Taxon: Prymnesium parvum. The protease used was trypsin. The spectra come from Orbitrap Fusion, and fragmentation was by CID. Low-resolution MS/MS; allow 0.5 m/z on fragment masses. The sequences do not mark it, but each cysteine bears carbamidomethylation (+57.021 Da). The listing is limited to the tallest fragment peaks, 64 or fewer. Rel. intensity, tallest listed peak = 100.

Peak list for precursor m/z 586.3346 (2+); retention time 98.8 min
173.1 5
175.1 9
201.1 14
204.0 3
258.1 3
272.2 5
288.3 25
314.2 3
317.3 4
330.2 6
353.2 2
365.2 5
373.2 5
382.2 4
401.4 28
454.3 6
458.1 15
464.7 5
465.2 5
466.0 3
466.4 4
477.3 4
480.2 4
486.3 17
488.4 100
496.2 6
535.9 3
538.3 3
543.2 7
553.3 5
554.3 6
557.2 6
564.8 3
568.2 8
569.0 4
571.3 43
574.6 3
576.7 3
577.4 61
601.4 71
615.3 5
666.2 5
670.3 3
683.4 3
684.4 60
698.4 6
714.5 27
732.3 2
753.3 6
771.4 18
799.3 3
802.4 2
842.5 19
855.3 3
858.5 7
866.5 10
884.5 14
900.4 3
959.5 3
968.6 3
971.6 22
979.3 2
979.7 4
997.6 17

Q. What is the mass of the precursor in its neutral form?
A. Result 1170.655 Da; calc: (m/z − 1.00728) × 2.

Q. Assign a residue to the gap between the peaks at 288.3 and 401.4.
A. Observed 113.1, residue mass 113.1, matched to leucine or isoleucine (L/I).

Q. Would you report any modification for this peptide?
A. No modifications to list.

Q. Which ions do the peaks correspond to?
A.
175.1 y1 +R
288.3 y2 +L
401.4 y3 +L
488.4 y4 +S
601.4 y5 +L
714.5 y6 +L
842.5 y7 +Q
971.6 y8 +E
486.3 y8(2+)
201.1 b2 +AE
330.2 b3 +E
458.1 b4 +Q
571.3 b5 +L
684.4 b6 +L
771.4 b7 +S
884.5 b8 +L
997.6 b9 +L
553.3 b5-18
554.3 b5-17
753.3 b7-18
866.5 b8-18
979.7 b9-18
173.1 a2
543.2 a5
577.4 precursor-18(2+)

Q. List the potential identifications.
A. AEEQLLSLLR (prob. 99%)

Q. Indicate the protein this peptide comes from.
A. Plastid lipid-associated protein/fibrillin conserved domain-containing protein (AB1Y20_010213, A0AB34K498), residues 42 to 51.

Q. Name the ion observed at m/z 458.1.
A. m/z 458.1 is assigned as b4, that is, the first 4 residues (AEEQ), charge 1+.